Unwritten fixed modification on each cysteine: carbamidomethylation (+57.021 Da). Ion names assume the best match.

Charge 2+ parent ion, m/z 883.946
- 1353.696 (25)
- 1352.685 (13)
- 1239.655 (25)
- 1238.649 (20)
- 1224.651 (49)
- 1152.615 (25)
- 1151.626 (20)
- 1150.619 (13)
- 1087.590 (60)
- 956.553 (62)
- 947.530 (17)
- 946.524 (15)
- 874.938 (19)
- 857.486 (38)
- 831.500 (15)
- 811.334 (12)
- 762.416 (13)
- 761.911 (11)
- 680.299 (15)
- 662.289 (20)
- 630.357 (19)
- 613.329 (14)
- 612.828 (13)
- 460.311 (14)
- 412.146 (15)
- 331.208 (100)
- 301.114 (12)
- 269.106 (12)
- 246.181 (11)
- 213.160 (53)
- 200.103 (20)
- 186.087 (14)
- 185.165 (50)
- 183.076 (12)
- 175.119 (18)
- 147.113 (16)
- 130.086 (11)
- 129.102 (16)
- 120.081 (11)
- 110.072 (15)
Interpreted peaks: y1 +R at 175.119, y3 +GV at 331.208, y6 +ALD at 630.357, y8 +NL at 857.486, y9 +V at 956.553, y10 +M at 1087.590, y11 +H at 1224.651, y11^2 at 612.828, y14^2 +GQL at 761.911, b6 at 680.299, b7 +M at 811.334, y6-NH3 at 613.329, b4-H2O at 412.146, b6-H2O at 662.289, precursor-H2O^2 at 874.938, internal GQ at 186.087, internal HM at 269.106, internal N[Deamidated]GQ at 301.114, Imm-H at 110.072, y14^2 isotope at 762.416
Top hit: EN[Deamidated]GQLHMVNLALDGVR (favoured) or ENGQ[Deamidated]LHMVNLALDGVR (outside chance)
The doubt is over which residue is modified.
Protein match: Leucine-rich repeat-containing protein 42 (LRRC42, Q9Y546)

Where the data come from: Sample species: Homo sapiens. Digestion was done with trypsin. Fragment ions were generated by HCD.